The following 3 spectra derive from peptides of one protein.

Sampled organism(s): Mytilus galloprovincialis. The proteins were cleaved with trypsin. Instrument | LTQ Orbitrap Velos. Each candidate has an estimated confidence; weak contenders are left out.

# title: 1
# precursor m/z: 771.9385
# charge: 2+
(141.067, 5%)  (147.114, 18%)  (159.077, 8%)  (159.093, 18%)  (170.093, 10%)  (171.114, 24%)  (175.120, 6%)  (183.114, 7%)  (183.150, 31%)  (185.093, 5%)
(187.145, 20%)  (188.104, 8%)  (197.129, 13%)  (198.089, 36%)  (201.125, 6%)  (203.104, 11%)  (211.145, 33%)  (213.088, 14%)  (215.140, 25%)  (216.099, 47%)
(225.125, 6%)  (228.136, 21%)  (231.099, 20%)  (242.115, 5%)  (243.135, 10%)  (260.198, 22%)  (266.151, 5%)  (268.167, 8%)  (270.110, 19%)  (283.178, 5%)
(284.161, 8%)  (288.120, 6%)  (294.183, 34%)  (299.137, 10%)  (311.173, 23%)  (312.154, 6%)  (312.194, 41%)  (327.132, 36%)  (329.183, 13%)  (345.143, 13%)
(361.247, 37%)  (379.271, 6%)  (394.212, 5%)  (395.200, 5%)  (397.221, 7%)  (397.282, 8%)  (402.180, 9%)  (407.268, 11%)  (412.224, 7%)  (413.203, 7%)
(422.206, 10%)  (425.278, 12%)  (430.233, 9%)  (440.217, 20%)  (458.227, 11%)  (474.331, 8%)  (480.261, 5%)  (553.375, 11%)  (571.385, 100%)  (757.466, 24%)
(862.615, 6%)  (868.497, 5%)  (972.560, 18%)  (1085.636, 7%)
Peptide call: IGGTELSQWPLTLK, 0.99
Marked peaks: 147.114 [y1]; 159.093 [Imm-W]; 171.114 [b2]; 198.089 [int GGT-H2O]; 216.099 [int GGT]; 228.136 [b3]; 260.198 [y2]; 270.110 [int GTE-H2O]; 288.120 [int GTE]; 294.183 [int PLT-H2O]; 311.173 [b4-H2O]; 312.194 [int PLT]; 329.183 [b4]; 345.143 [int GGTE]; 361.247 [y3]; 402.180 [int SQW]; 425.278 [int PLTL]; 430.233 [a5]; 440.217 [b5-H2O]; 458.227 [b5]; 474.331 [y4]; 553.375 [y5-H2O]; 571.385 [y5]; 757.466 [y6]; 868.497 [y7-NH3]; 972.560 [y8]; 1085.636 [y9]

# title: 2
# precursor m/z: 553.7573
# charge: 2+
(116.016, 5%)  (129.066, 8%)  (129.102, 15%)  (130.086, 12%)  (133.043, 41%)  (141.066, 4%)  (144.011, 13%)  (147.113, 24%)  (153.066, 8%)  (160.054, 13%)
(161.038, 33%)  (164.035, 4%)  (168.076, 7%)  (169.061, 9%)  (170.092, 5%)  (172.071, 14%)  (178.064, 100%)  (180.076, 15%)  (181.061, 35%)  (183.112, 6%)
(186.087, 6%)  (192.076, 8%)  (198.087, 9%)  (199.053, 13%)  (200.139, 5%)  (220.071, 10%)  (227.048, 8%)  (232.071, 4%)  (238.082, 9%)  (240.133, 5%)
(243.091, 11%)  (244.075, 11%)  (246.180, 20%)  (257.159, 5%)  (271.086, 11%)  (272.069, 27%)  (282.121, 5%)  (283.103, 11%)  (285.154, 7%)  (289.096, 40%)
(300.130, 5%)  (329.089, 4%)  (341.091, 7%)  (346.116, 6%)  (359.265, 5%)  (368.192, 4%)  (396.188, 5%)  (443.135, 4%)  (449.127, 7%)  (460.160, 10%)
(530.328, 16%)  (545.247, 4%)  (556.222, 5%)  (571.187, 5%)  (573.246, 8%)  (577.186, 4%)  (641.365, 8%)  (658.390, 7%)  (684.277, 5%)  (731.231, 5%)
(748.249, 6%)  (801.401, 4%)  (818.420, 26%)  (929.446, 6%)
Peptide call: C(+57.02)QC(+57.02)QGNIVK, 0.99
Marked peaks: 129.102 [y1-H2O]; 130.086 [y1-NH3]; 133.043 [a1]; 147.113 [y1]; 246.180 [y2]; 271.086 [b2-H2O]; 272.069 [b2-NH3]; 285.154 [int GNI]; 289.096 [b2]; 300.130 [int QGN]; 346.116 [int C(+57.02)QG]; 359.265 [y3]; 449.127 [b3]; 460.160 [int C(+57.02)QGN]; 530.328 [y5]; 545.247 [prec-NH3²⁺]; 577.186 [b4]; 641.365 [y6-NH3]; 658.390 [y6]; 731.231 [b6-NH3]; 748.249 [b6]; 818.420 [y7]; 929.446 [y8-NH3]

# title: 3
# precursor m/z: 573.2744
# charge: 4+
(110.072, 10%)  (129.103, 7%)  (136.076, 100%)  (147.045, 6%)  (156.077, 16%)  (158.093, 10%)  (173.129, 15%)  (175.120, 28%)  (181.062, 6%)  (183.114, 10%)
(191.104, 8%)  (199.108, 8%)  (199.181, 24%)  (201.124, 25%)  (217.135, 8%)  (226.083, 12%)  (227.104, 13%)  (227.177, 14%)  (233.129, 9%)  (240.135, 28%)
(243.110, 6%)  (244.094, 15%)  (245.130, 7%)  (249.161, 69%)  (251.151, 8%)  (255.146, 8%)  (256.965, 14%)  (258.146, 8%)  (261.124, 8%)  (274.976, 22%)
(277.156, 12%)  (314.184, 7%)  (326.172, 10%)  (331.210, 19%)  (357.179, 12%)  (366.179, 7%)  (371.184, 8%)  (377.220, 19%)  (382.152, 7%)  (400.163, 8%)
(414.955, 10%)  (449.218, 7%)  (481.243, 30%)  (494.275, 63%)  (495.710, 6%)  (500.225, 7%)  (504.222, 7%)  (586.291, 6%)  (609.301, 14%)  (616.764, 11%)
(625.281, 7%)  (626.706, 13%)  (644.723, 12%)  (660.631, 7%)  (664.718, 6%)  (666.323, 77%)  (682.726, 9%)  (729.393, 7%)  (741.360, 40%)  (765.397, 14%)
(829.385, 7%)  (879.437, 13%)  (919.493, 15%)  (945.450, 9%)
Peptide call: YLQDLHFDHNQNVGDYGVR, 0.99
Marked peaks: 110.072 [Imm-H]; 136.076 [Imm-Y]; 158.093 [y1-NH3]; 175.120 [y1]; 243.110 [int NQ]; 244.094 [int QD]; 249.161 [a2]; 251.151 [int LH]; 277.156 [b2]; 314.184 [y3-NH3]; 331.210 [y3]; 357.179 [int LQD]; 366.179 [int DLH]; 377.220 [a3]; 400.163 [int HFD]; 494.275 [y4]; 609.301 [y5]; 666.323 [y6]; 765.397 [y7]; 829.385 [y14²⁺]; 879.437 [y8]

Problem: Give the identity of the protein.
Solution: Uncharacterized protein (MGAL_10B085609, A0A8B6GPG7).

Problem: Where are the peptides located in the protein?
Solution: CQCQGNIVK (34-42), IGGTELSQWPLTLK (166-179), YLQDLHFDHNQNVGDYGVR (231-249).

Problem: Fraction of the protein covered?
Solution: They account for 42 of the protein's 471 residues (9%).